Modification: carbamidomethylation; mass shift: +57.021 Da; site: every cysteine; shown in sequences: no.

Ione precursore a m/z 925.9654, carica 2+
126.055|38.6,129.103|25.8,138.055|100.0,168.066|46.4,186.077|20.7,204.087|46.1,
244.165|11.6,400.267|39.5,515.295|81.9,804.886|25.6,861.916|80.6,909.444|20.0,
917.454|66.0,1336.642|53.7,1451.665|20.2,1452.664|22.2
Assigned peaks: y(2) 244.165 | y(3) 400.267 | y(4) 515.295 | b(11) 1336.642 | b(12) 1451.665 | y(1)-H2O 129.103 | parent-NH3²⁺ 917.454 | b(12) 13C 1452.664
Call: RGECIIYSNKDDRPK (prob. 0.60)
Precursor neutral mass: 1849.916 Da

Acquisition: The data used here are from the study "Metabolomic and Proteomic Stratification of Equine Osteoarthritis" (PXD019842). The sample was sourced from Equus caballus. Recorded for this sample: material: synovial fluid; extract: native (no depletion). Digestion of the proteins employed trypsin. The instrument was Q Exactive.